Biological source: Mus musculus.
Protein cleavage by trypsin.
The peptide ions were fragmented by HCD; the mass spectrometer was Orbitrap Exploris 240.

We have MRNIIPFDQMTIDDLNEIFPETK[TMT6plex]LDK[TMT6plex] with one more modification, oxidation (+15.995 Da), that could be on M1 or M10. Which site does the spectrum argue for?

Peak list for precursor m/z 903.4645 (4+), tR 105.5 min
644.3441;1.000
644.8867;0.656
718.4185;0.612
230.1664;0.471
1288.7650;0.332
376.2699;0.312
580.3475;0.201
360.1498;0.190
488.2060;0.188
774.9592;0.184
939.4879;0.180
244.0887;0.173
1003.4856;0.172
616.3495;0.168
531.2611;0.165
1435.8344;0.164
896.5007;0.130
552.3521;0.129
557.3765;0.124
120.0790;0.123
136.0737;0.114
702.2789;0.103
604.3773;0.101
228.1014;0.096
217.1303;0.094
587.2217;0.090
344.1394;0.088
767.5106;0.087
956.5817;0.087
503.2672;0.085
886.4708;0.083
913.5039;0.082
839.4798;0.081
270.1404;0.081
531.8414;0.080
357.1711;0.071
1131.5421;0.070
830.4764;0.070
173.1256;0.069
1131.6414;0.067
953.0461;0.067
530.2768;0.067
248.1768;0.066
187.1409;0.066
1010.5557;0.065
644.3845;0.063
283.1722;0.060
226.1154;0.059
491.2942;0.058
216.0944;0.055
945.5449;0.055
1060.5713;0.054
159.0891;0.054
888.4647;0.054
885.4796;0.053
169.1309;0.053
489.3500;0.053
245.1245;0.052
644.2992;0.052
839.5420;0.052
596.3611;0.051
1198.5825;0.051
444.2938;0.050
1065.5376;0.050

It sits on M1: M[Oxidation]RNIIPFDQMTIDDLNEIFPETK[TMT6plex]LDK[TMT6plex]. Localization to M1 is in line with b4 at 531.2611, b5 at 644.3441 and b8 at 1003.4856; localization to M10 is not.

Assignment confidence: very strong, 99%
Assigned peaks: 644.34 is b5; 644.89 is y7++; 718.42 is y8++; 230.17 is tag ion; 1288.77 is y7; 376.27 is y1; 580.35 is b5-CH4SO; 360.15 is internal-PFD; 488.21 is internal-PFDQ; 774.96 is y9++; 939.49 is b8-CH4SO; 244.09 is internal-DQ; 1003.49 is b8; 616.35 is a5; 531.26 is b4; 1435.83 is y8; 896.50 is y11++; 120.08 is imm(F); 604.38 is y3; 217.13 is internal-PF-CO; 344.14 is internal-IDD; 503.27 is a4; 913.50 is internal-PETK[TMT6plex]LD; 839.48 is y10++; 531.84 is y5++; 357.17 is internal-LNE; 1131.54 is b9; 830.48 is y10-H2O++; 953.05 is y12++; 1010.56 is y13++; 491.29 is y2; 216.09 is internal-DQ-CO; 888.46 is b7; 245.12 is internal-PF; 596.36 is y6++; 1198.58 is b10-CH4SO